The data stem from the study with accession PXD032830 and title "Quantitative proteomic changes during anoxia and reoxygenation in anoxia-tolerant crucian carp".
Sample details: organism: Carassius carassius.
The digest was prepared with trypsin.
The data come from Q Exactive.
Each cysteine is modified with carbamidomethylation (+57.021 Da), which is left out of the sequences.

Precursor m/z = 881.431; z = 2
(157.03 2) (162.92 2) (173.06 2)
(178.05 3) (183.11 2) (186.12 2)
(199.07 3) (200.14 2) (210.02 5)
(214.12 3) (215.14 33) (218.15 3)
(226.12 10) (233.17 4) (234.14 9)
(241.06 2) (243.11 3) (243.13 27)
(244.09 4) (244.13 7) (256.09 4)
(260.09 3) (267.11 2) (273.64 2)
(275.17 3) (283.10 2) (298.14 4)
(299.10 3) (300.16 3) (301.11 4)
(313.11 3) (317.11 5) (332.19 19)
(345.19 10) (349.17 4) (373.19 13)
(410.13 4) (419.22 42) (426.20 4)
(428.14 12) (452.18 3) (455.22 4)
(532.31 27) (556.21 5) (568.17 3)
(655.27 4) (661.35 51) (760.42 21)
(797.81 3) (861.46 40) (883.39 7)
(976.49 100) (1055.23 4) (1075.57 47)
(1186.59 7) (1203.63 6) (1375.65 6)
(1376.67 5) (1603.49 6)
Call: IEGSGDQVDTVELSGGAK
How sure: very high
Other possibilities: none close
Modifications: none; Elemental formula: C72H120N20O31; Calculated monoisotopic mass: 1760.8428 Da; Intensity explained: 75%; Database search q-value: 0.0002
What each peak is:
(157.03 2)[n/a] (162.92 2)[n/a] (173.06 2)[internal GD]
(178.05 3)[n/a] (183.11 2)[n/a] (186.12 2)[n/a]
(199.07 3)[n/a] (200.14 2)[y2-18] (210.02 5)[n/a]
(214.12 3)[n/a] (215.14 33)[a2] (218.15 3)[y2]
(226.12 10)[n/a] (233.17 4)[n/a] (234.14 9)[n/a]
(241.06 2)[n/a] (243.11 3)[n/a] (243.13 27)[b2]
(244.09 4)[internal DQ] (244.13 7)[n/a] (256.09 4)[n/a]
(260.09 3)[internal SGD] (267.11 2)[n/a] (273.64 2)[n/a]
(275.17 3)[y3] (283.10 2)[n/a] (298.14 4)[n/a]
(299.10 3)[n/a] (300.16 3)[b3] (301.11 4)[internal GDQ]
(313.11 3)[n/a] (317.11 5)[internal GSGD] (332.19 19)[y4]
(345.19 10)[n/a] (349.17 4)[n/a] (373.19 13)[n/a]
(410.13 4)[n/a] (419.22 42)[y5] (426.20 4)[b5-18]
(428.14 12)[n/a] (452.18 3)[n/a] (455.22 4)[n/a]
(532.31 27)[y6] (556.21 5)[n/a] (568.17 3)[n/a]
(655.27 4)[n/a] (661.35 51)[y7] (760.42 21)[y8]
(797.81 3)[n/a] (861.46 40)[y9] (883.39 7)[b9-18]
(976.49 100)[y10] (1055.23 4)[n/a] (1075.57 47)[y11]
(1186.59 7)[y12-17] (1203.63 6)[y12] (1375.65 6)[y14]
(1376.67 5)[n/a] (1603.49 6)[n/a]